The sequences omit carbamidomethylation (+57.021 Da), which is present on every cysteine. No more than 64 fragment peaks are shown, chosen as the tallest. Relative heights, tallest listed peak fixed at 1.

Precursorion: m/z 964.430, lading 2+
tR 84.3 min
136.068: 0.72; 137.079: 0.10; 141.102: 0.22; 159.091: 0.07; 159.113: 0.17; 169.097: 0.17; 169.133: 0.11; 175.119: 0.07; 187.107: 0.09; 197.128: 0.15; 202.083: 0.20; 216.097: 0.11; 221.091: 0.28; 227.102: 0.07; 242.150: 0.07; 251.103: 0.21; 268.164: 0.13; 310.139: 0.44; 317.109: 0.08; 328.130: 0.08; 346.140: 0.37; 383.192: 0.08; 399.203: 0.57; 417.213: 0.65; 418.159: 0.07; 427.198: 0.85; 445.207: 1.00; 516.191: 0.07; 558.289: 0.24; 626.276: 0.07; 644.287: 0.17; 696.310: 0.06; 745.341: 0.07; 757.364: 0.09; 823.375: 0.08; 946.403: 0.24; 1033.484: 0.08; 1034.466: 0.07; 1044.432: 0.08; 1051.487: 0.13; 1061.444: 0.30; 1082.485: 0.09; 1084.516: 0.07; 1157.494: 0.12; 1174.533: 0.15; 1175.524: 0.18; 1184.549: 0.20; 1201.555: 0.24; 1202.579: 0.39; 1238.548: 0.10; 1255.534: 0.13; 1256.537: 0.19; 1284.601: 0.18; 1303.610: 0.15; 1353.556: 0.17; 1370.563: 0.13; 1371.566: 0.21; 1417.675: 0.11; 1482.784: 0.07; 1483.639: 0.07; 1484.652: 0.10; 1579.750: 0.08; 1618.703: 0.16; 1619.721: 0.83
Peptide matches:
* [-17.0265]-QFSVLDGDDKLTNSDYGA	probable
Modifications: cyclisation to pyroglutamate on the N-terminus | Taxon: Sordaria macrospora | Precursor neutral mass: 1926.845 Da
Matched peaks:
136.068: 0.72 none; 137.079: 0.10 none; 141.102: 0.22 none; 159.091: 0.07 none; 159.113: 0.17 none; 169.097: 0.17 none; 169.133: 0.11 none; 175.119: 0.07 none; 187.107: 0.09 none; 197.128: 0.15 none; 202.083: 0.20 none; 216.097: 0.11 none; 221.091: 0.28 none; 227.102: 0.07 none; 242.150: 0.07 none; 251.103: 0.21 none; 268.164: 0.13 none; 310.139: 0.44 y3; 317.109: 0.08 int(NSD); 328.130: 0.08 b3-H2O; 346.140: 0.37 b3; 383.192: 0.08 none; 399.203: 0.57 none; 417.213: 0.65 a4; 418.159: 0.07 none; 427.198: 0.85 b4-H2O; 445.207: 1.00 b4; 516.191: 0.07 none; 558.289: 0.24 b5; 626.276: 0.07 none; 644.287: 0.17 none; 696.310: 0.06 none; 745.341: 0.07 none; 757.364: 0.09 none; 823.375: 0.08 none; 946.403: 0.24 none; 1033.484: 0.08 none; 1034.466: 0.07 none; 1044.432: 0.08 none; 1051.487: 0.13 none; 1061.444: 0.30 none; 1082.485: 0.09 none; 1084.516: 0.07 none; 1157.494: 0.12 none; 1174.533: 0.15 none; 1175.524: 0.18 none; 1184.549: 0.20 b11-NH3; 1201.555: 0.24 b11; 1202.579: 0.39 none; 1238.548: 0.10 none; 1255.534: 0.13 y12; 1256.537: 0.19 y12 M+1; 1284.601: 0.18 b12-H2O; 1303.610: 0.15 none; 1353.556: 0.17 y13-NH3; 1370.563: 0.13 y13; 1371.566: 0.21 y13 M+1; 1417.675: 0.11 none; 1482.784: 0.07 none; 1483.639: 0.07 y14; 1484.652: 0.10 y14 M+1; 1579.750: 0.08 none; 1618.703: 0.16 b15; 1619.721: 0.83 none

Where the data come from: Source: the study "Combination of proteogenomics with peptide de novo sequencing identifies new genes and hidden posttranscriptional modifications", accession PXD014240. The sample was sourced from Sordaria macrospora. The sample: strain: R19027 (wild type); genotype: wild type; genome: PRJNA391581; material: mycelium; time: 7 days; medium: BMM liquid medium; method: trypsin digestion, pH 8. Cleavage enzyme: trypsin.